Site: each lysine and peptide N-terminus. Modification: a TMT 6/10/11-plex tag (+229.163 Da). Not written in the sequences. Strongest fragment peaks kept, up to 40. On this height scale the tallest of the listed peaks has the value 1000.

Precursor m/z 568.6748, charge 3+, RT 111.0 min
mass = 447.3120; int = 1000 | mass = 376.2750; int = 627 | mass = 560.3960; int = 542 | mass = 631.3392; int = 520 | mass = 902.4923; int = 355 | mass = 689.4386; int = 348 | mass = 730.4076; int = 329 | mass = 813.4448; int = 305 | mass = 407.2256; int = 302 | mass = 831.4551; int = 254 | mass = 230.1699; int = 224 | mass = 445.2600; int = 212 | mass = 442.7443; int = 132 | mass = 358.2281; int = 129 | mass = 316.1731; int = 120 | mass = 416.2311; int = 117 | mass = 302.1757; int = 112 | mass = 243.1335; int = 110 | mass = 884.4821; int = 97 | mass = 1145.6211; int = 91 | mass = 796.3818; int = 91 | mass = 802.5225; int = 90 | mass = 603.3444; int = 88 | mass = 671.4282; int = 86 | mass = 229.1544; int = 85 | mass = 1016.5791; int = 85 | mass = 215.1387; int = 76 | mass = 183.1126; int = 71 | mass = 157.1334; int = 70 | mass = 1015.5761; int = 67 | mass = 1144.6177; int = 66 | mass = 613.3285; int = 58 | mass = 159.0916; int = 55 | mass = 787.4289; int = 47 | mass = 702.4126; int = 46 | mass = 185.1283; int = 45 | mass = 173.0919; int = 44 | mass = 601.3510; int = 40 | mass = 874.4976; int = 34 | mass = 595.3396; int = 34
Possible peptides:
  QSWVTALELAK	confident, 99%
Chemical formula: C73[13C]8H132N16[15N]2O21
Theoretical neutral mass: 1703.0024 Da
Error: +0.1 ppm
Share of listed intensity explained: 84%
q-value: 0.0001
Source protein: Oxysterol-binding protein (Osbp, O18397)
Protein's organism: Drosophila melanogaster
Precursor neutral mass: 1703.003 Da
Residues whose order the peaks leave open: none
Identified fragments:
ion	m/z
int. AL-CO	157.13
imm(W)	159.09
int. TA	173.09
int. AL	185.13
int. LE-CO	215.14
tag ion	230.17
int. LE	243.13
b1+	358.23
y1+	376.28
b2+	445.26
y2+	447.31
y3+	560.40
a3+	603.34
b3-H2O+	613.33
b3+	631.34
y4-H2O+	671.43
y4+	689.44
a4+	702.41
b4+	730.41
y5+	802.52
b5-H2O+	813.44
b5+	831.46
a6+	874.50
b6-H2O+	884.48
b6+	902.49
b7+	1015.58
b7+ M+1	1016.58
b8+	1144.62
b8+ M+1	1145.62

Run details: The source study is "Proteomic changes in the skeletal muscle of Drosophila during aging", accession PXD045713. This sample is of Drosophila melanogaster origin. Experimental condition: run type: fraction series; strain: w1118; material: thorax (skeletal muscle), male; mixed conditions: age 1 week and 8 weeks; fraction: 6. Digestion enzyme: trypsin. Precursors were fragmented using HCD; instrument: Orbitrap Fusion.